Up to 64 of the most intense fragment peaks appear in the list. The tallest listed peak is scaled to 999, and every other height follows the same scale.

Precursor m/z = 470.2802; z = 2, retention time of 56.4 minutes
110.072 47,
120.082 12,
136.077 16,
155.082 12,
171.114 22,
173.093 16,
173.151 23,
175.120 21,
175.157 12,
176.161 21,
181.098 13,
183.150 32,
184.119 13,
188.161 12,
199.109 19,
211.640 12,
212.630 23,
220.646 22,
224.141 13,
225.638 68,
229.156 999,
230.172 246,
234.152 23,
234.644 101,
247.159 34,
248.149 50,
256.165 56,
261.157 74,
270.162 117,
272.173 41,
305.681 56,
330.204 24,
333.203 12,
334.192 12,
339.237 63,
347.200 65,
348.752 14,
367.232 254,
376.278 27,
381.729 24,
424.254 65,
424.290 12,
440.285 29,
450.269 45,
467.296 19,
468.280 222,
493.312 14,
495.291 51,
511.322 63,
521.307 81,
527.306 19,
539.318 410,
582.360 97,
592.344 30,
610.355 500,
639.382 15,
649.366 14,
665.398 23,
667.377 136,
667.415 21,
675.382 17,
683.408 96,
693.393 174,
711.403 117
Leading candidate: (tmt)-HTAATPL
Confidence: high, 90%
Other possibilities: nothing close
Modified residues: a TMT 6/10/11-plex tag on the N-terminus
Elemental formula: C39[13C]4H71N10[15N]O12
Matched intensity: 74%
Bonds covered: 5 of 6
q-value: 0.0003
Protein: Thioesterase superfamily protein (Dhaf_3066, B8G028)
Precursor neutral mass: 938.546 Da
Termini: one end was not made by the enzyme
Peak assignments:
- y2, 229.156
- y3, 330.204
- b1, 367.232
- b2, 468.280
- b3, 539.318
- b4, 610.355
- b4 2+, 305.681
- b5, 711.403
- b2-H2O, 450.269
- b3-H2O, 521.307
- b4-H2O, 592.344
- b5-H2O, 693.393
- b5-H2O 2+, 347.200
- a1, 339.237
- a2, 440.285
- a3, 511.322
- a4, 582.360
- a5, 683.408
- internal-TA-H2O, 155.082
- internal-TP-CO, 171.114
- internal-TA, 173.093
- internal-TP-H2O, 181.098
- internal-TP, 199.109
- immonium H, 110.072
- cleaved tag, 230.172

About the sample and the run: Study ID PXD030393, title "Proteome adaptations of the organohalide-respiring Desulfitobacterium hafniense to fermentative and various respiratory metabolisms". Sample origin: Desulfitobacterium hafniense DCB-2. Sample details: strain: DCB-2; material: cells; extract: OFF-Gel peptide fraction; fraction: 09. Protein digestion was performed with trypsin. Note that the data were acquired on Orbitrap Fusion Lumos with HCD fragmentation.